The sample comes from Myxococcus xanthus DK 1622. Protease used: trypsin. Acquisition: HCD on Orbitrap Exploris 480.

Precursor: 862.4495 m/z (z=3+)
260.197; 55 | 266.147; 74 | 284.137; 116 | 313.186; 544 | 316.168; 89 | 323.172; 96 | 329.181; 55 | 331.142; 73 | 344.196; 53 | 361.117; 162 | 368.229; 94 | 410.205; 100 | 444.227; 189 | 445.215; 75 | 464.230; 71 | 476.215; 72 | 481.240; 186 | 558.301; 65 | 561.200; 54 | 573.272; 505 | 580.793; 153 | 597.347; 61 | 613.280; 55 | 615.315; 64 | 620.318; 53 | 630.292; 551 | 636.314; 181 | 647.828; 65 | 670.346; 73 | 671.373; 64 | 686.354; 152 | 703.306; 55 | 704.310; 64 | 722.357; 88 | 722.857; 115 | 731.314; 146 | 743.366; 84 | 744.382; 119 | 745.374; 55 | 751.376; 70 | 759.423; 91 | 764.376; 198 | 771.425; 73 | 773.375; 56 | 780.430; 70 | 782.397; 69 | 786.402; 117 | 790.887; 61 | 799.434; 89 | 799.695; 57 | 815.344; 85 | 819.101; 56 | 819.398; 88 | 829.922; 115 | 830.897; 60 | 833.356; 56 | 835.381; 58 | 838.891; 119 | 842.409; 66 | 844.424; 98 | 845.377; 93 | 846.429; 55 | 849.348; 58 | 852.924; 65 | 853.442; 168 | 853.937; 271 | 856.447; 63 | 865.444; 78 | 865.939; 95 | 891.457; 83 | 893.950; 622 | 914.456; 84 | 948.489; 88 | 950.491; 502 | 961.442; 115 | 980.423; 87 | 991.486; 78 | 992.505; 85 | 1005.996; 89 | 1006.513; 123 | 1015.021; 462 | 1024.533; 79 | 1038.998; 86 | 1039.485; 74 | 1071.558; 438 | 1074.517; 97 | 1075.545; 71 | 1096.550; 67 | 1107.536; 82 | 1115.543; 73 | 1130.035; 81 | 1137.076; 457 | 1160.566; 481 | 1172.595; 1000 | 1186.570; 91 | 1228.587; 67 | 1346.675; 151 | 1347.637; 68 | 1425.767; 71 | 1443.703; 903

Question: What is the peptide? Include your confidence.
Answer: {"LQAMLELGASKPWPDALQAMTGTR": "99%"}

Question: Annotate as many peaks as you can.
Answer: 1172.595 = y22++, 1443.703 = y13, 893.950 = y17++, 313.186 = b3, 950.491 = y18++, 1160.566 = y11, 1015.021 = y19++, 1137.076 = y21++, 1071.558 = y20++, 764.376 = y7, 444.227 = b4, 636.314 = y6, 580.793 = y11++, 686.354 = b6, 1346.675 = y12, 1006.513 = y19-NH3++, 786.402 = y14++, 284.137 = int(PW), 829.922 = y15++, 722.857 = y13++ 13C, 865.939 = y16++ 13C, 316.168 = int(AML), 799.434 = b7, 1005.996 = y19-H2O++, 722.357 = y13++, 948.489 = y9, 865.444 = y16++, 445.215 = int(AMLE), 331.142 = int(QAM), 1425.767 = b13, 856.447 = b8, 846.429 = b16-NH3++, 329.181 = int(LGAS), 344.196 = int(GASK)

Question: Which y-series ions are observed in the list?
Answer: y6, y7, y9, y11, y12, y13, y14, y15, y16, y17, y18, y19, y20, y21 and y22.

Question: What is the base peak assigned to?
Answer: The identity of the m/z 1172.595 peak is y22++: the last 22 residues (AMLELGASKPWPDALQAMTGTR), charge 2+.